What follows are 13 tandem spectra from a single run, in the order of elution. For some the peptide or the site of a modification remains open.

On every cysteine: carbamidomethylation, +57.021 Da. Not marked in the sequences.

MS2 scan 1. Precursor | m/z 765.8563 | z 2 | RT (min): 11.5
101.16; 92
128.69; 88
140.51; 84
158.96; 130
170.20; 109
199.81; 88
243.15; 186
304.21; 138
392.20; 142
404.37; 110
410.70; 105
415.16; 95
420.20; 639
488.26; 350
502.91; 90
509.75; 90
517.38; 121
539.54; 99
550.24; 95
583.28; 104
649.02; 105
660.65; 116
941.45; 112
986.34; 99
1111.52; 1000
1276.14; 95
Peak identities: a5 (392.20) | b5 (420.20) | y5 (488.26) | y10 (941.45) | y12 (1111.52)
Peptide call: GPAGHP[+15.9949]GPP[+15.9949]GADGAQGR
Conf.: 35%
Other possibilities: none close
Precursor neutral mass: 1529.698 Da

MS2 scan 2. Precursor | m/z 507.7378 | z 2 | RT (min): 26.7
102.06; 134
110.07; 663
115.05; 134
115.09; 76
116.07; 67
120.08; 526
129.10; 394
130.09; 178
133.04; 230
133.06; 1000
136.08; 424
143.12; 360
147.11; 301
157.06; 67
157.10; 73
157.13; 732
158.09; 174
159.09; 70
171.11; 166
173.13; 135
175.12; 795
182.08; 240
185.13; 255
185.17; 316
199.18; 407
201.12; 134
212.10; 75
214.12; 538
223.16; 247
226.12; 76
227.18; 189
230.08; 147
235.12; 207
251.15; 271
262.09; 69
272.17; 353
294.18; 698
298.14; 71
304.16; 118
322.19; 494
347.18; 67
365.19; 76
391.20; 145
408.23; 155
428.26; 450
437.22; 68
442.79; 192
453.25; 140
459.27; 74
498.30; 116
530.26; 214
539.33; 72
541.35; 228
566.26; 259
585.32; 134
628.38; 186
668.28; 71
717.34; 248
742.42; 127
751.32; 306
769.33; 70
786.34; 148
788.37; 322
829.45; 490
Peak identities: imm H (110.07) | y1-H2O (115.05) | y1 (133.06) | a2 (223.16) | b2 (251.15) | b3-H2O (347.18) | b3 (365.19) | b6 (668.28) | b7-H2O (751.32) | b7 (769.33)
Peptide call: HINMDGTIN
Conf.: 70%
Other possibilities: none close
Precursor neutral mass: 1013.461 Da

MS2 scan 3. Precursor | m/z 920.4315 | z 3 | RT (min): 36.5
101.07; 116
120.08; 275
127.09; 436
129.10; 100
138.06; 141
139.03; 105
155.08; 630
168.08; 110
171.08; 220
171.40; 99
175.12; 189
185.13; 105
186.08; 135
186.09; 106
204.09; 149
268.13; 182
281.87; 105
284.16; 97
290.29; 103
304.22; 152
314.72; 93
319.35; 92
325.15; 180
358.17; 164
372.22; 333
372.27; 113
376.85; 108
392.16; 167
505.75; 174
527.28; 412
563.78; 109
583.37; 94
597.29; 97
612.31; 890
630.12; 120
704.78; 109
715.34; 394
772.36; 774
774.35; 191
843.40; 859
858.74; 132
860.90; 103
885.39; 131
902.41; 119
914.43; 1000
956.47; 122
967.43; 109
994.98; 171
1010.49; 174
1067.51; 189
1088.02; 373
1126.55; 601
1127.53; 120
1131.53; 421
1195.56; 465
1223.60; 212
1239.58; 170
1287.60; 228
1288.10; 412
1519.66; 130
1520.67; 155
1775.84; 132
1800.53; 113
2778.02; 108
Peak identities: a1 (101.07) | internal-GP-CO (127.09) | internal-GP (155.08) | b2-H2O (168.08) | internal-P[+15.9949]G (171.08) | y1 (175.12) | b2 (186.09) | internal-GPP[+15.9949] (268.13) | internal-P[+15.9949]GL (284.16) | internal-GPP[+15.9949]G (325.15) | y7^2+ (358.17) | y12^2+ (563.78) | y13^2+ (612.31) | y7 (715.34) | y8 (772.36) | y17-H2O^2+ (774.35) | y9 (843.40) | y28^3+ (858.74) | b20^2+ (902.41) | precursor-H2O^3+ (914.43) | y10 (956.47) | b11-NH3 (967.43) | y21^2+ (994.98) | y23^2+ (1088.02) | y12 (1126.55) | y24^2+ (1131.53) | y26^2+ (1195.56) | y13 (1223.60) | y28^2+ (1287.60) | y28^2+ iso1 (1288.10) | b17-NH3 (1519.66) | y19 (1775.84)
Peptide call: QGPSGASGERGPP[+15.9949]GPMGPP[+15.9949]GLAGPP[+15.9949]GESGR
Conf.: 30%
Other possibilities: none close
Precursor neutral mass: 2758.273 Da

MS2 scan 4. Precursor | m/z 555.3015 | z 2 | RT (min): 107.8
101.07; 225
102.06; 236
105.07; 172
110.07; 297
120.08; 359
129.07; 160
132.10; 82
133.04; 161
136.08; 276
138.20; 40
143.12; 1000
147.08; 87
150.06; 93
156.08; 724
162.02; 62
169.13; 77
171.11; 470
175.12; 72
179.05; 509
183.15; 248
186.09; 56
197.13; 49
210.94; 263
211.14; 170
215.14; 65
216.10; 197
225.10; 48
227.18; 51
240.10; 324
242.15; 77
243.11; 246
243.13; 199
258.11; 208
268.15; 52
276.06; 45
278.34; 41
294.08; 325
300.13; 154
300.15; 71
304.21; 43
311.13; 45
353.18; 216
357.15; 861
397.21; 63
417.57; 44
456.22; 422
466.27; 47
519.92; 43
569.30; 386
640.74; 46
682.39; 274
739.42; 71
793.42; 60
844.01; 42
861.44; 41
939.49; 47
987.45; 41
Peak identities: imm Q (101.07) | imm E (102.06) | imm H (110.07) | a2 (143.12) | y1 (156.08) | b2 (171.11) | internal-LE-CO (215.14) | y2-H2O (225.10) | internal-LL (227.18) | internal-EQ-H2O (240.10) | internal-QL (242.15) | y2 (243.11) | internal-LE (243.13) | internal-EQ (258.11) | y3 (300.13) | b3 (300.15) | y4 (357.15) | y5 (456.22) | y6 (569.30) | y7 (682.39) | y8-NH3 (793.42) | y9 (939.49)
Peptide call: GLEQLLVGGSH
Conf.: 99%
Other possibilities: none close
Explained intensity: 60% | Precursor neutral mass: 1108.588 Da | Order not fixed by the main ion series: G1-L2

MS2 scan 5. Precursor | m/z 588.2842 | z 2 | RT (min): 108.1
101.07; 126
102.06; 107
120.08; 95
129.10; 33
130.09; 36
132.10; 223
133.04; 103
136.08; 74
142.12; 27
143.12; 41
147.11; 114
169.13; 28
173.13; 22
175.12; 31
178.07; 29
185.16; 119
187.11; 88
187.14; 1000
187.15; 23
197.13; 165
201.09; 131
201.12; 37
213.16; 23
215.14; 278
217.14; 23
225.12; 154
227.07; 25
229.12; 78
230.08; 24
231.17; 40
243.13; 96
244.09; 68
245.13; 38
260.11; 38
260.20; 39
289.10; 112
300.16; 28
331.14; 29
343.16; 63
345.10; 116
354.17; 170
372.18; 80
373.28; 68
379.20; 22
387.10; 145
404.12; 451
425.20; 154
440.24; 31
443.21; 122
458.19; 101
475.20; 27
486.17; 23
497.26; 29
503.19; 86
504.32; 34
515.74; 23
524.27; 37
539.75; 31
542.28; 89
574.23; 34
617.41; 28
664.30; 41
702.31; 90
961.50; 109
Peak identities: imm Q (101.07) | a1 (102.06) | y1 (132.10) | imm C(cam) (133.04) | y2-H2O (213.16) | a2 (215.14) | b2-H2O (225.12) | y2 (231.17) | b2 (243.13) | internal-EAV (300.16) | internal-AVC (331.14) | internal-QDV (343.16) | b3-H2O (354.17) | b3 (372.18) | internal-CQD (404.12) | b4-H2O (425.20) | b4 (443.21) | internal-VCQD (503.19) | b5-H2O (524.27) | b5 (542.28) | b6 (702.31)
Peptide call: ELEAVCQDVL
Conf.: 99%
Other possibilities: none close
Explained intensity: 43% | Precursor neutral mass: 1174.554 Da | Order not fixed by the main ion series: E1-L2, Q7-D8

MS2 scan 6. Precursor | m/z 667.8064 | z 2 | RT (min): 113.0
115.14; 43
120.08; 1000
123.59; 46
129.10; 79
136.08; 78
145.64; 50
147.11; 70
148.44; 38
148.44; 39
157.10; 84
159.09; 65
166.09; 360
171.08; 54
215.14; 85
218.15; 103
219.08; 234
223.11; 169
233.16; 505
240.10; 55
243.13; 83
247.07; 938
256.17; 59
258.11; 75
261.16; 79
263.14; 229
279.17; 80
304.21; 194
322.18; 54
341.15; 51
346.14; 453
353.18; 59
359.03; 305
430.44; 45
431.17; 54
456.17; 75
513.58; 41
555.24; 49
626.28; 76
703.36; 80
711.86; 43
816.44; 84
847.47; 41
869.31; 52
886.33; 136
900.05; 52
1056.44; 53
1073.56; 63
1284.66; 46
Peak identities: imm F (120.08) | a2 (129.10) | b2 (157.10) | y1 (166.09) | y2-H2O (261.16) | y2 (279.17) | internal-PNE (341.15) | b4 (431.17) | internal-PNED (456.17) | internal-PNEDV (555.24) | internal-PNEDVA (626.28) | b8-NH3 (869.31) | b8 (886.33) | b10 (1056.44)
Peptide call: VGCNPNEDVAIF
Conf.: 85%
Other possibilities: none close
Explained intensity: 33% | Precursor neutral mass: 1333.598 Da | Order not fixed by the main ion series: V1-G2, C3-N4, P5-D8, V9-A10

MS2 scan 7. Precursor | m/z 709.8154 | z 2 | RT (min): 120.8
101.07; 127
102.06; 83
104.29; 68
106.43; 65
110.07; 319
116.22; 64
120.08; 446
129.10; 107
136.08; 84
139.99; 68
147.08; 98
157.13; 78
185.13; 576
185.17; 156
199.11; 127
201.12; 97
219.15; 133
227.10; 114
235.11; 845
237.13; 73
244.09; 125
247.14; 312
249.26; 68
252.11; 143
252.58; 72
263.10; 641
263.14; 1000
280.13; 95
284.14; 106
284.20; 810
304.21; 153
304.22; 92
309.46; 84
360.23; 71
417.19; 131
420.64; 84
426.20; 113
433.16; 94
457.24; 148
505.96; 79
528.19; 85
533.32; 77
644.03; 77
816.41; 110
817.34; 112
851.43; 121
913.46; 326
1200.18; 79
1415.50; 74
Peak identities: imm E (102.06) | imm H (110.07) | imm F (120.08) | a2 (235.11) | b2 (263.10) | y2 (280.13) | y3 (417.19) | internal-PEGED (528.19) | y7 (817.34)
Peptide call: DFLPEGEDVHNF
Conf.: 65%
Other possibilities: none close
Precursor neutral mass: 1417.616 Da

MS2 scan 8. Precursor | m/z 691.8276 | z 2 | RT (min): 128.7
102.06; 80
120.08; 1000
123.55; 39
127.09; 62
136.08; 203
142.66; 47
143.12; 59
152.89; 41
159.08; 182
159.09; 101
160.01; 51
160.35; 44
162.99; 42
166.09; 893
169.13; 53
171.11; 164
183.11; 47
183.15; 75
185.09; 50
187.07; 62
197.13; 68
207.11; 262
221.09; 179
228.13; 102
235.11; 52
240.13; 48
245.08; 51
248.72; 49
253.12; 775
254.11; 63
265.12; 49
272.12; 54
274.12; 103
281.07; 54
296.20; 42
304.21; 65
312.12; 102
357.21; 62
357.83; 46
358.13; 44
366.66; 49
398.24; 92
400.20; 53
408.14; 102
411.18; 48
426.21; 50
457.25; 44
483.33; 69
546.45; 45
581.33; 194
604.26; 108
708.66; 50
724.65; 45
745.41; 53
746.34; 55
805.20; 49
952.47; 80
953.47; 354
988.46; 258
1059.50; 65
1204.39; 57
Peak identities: imm E (102.06) | imm F (120.08) | imm Y (136.08) | internal-AS (159.08) | y1 (166.09) | internal-PV-CO (169.13) | a2 (183.15) | internal-PS (185.09) | internal-DA (187.07) | internal-PV (197.13) | y2-H2O (235.11) | internal-ED (245.08) | y2 (253.12) | internal-PSS-H2O (254.11) | internal-PSS (272.12) | internal-YED (408.14) | b6 (581.33) | internal-PVYED (604.26) | b9 (988.46) | b10 (1059.50)
Peptide call: LPSSPVYEDAASF
Conf.: 85%
Other possibilities: none close
Explained intensity: 59% | Precursor neutral mass: 1381.641 Da | Order not fixed by the main ion series: L1-V6, Y7-D9

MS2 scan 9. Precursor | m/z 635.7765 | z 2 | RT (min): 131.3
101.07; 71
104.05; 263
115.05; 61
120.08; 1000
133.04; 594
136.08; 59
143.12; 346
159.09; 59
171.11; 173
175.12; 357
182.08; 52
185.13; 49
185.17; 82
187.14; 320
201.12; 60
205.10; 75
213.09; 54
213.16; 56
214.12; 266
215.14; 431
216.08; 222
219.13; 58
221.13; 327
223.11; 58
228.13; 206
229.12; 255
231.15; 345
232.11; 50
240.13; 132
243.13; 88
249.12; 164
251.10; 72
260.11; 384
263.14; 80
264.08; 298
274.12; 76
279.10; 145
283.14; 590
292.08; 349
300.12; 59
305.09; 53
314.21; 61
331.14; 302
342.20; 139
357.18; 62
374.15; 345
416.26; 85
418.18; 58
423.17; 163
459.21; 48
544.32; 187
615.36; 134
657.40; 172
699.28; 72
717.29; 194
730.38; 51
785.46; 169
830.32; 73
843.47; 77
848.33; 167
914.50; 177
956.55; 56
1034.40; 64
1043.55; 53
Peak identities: imm M (104.05) | imm F (120.08) | imm C(cam) (133.04) | y2-H2O (201.12) | y2 (219.13) | b2 (274.12) | internal-SPD (300.12) | internal-CGS (305.09) | b3 (331.14) | b4 (418.18) | b7-H2O (699.28) | b7 (717.29) | b8-H2O (830.32) | b8 (848.33) | b10-H2O (1034.40)
Peptide call: LCGSPDSMFGIS
Conf.: 90%
Other possibilities: none close
Explained intensity: 27% | Precursor neutral mass: 1269.538 Da | Order not fixed by the main ion series: L1-C2, P5-S7, F9-G10, I11-S12

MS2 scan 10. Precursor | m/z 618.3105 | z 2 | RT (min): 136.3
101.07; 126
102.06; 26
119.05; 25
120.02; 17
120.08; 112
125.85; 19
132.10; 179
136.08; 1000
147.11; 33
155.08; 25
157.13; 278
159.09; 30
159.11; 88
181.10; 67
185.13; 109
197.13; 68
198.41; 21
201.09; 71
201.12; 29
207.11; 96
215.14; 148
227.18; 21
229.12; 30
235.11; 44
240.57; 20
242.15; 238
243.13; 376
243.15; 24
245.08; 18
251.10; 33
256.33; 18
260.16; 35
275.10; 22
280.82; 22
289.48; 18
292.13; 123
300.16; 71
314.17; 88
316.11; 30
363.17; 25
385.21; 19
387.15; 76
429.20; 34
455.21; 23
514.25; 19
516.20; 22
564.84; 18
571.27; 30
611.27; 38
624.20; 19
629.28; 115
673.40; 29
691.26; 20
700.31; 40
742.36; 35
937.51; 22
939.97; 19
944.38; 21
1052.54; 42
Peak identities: imm Q (101.07) | imm E (102.06) | y1 (132.10) | imm Y (136.08) | internal-IA-CO (157.13) | internal-IA (185.13) | internal-EA (201.09) | internal-DI-CO (201.12) | internal-AY-CO (207.11) | a2 (215.14) | internal-DI (229.12) | internal-AY (235.11) | y2-H2O (242.15) | b2 (243.13) | internal-ED (245.08) | y2 (260.16) | internal-YQ (292.13) | internal-DIA (300.16) | b3 (314.17) | internal-AED (316.11) | internal-AYQ (363.17) | b4 (385.21) | internal-AAED (387.15) | internal-AEDI (429.20) | b5 (514.25) | b6-H2O (611.27) | b6 (629.28) | b7 (742.36)
Peptide call: LEAAEDIAYQL
Conf.: 99%
Other possibilities: none close
Explained intensity: 78% | Precursor neutral mass: 1234.606 Da | Order not fixed by the main ion series: L1-E2, A8-Y9

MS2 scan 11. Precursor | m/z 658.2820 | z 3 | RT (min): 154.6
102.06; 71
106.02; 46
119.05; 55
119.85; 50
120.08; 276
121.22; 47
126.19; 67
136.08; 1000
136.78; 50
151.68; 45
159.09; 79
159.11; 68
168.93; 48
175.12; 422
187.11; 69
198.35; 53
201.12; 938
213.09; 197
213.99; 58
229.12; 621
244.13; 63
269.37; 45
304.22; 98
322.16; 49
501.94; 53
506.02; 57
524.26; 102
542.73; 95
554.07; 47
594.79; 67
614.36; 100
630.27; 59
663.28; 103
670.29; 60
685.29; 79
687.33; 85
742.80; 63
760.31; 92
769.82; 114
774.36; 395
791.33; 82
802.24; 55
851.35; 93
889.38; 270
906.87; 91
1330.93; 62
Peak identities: imm E (102.06) | imm Y (136.08) | imm W (159.09) | y1 (175.12) | a2 (201.12) | internal-PD (213.09) | b2 (229.12) | y3 (524.26) | y4-NH3 (670.29) | y10^2+ (685.29) | y4 (687.33) | y11^2+ (742.80) | y5 (774.36) | y12^2+ (791.33) | y6 (889.38)
Peptide call: VEYPDLTIDDSYWYR + a calcium ion in place of two protons (+37.947 Da) (site open)
Conf.: 90%
Other possibilities: none close
Precursor neutral mass: 1971.824 Da

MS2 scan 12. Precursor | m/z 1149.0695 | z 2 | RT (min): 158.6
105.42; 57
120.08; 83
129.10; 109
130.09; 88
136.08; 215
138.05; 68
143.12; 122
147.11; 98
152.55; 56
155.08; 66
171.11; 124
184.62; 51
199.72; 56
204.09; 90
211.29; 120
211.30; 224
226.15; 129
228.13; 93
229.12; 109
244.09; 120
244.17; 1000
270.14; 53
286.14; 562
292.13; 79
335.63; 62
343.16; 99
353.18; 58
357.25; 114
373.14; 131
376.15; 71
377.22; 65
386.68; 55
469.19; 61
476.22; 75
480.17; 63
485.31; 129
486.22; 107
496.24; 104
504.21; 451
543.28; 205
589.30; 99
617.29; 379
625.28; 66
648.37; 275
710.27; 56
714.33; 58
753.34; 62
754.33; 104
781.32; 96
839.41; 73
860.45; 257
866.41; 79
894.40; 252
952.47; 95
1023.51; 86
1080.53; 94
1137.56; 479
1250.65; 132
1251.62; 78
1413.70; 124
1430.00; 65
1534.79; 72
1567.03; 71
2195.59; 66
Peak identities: y1-H2O (129.10) | y1-NH3 (130.09) | imm Y (136.08) | a2 (143.12) | y1 (147.11) | b2 (171.11) | y2-H2O (226.15) | internal-LN (228.13) | internal-LD (229.12) | internal-NE (244.09) | y2 (244.17) | b3 (286.14) | internal-YGA (292.13) | internal-DLN (343.16) | y3 (357.25) | internal-NEE (373.14) | internal-YPD (376.15) | y5 (485.31) | internal-LNEE (486.22) | b5-NH3 (496.24) | internal-PDYGA (504.21) | internal-PDYGAI (617.29) | b6-NH3 (625.28) | y6 (648.37) | b7-H2O (753.34) | b7-NH3 (754.33) | y8 (860.45) | y9 (1023.51) | y10 (1080.53) | y11 (1137.56) | y12 (1250.65) | y13 (1413.70)
Peptide call: GLDLNEELYLGGYPDYGAIPK
Conf.: 99%
Other possibilities: none close
Explained intensity: 69% | Precursor neutral mass: 2296.124 Da | Order not fixed by the main ion series: G1-L2, L4-L8, P14-D15, G17-A18

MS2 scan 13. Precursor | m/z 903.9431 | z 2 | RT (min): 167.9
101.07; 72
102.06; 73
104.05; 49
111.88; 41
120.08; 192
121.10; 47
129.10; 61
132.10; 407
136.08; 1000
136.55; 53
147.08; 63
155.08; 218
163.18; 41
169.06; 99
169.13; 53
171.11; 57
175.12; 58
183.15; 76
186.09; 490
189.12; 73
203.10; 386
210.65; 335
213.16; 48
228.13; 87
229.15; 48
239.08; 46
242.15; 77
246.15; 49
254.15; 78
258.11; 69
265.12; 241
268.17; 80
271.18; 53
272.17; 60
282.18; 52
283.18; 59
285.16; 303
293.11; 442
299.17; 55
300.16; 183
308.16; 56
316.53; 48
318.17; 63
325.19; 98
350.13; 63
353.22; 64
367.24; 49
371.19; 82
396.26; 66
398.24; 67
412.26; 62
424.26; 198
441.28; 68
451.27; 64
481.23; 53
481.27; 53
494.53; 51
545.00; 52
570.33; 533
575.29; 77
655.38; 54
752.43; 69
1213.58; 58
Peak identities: imm Q (101.07) | imm E (102.06) | y1 (132.10) | imm Y (136.08) | b2-NH3 (169.06) | y2-H2O (171.11) | b2 (186.09) | y2 (189.12) | b3 (285.16) | y3-H2O (300.16) | y3 (318.17) | internal-YEG (350.13) | internal-ELQ (371.19) | b4 (398.24) | y4 (481.23) | b11 (1213.58)
Peptide call: GQVLNSDELQELYEGL
Conf.: 98%
Other possibilities: none close
Explained intensity: 39% | Precursor neutral mass: 1805.872 Da | Order not fixed by the main ion series: G1-Q2, N5-E11

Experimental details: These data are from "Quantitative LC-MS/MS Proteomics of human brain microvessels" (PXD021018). Species sampled: Homo sapiens. The peptides result from digestion with trypsin. Acquisition: HCD on Q Exactive HF.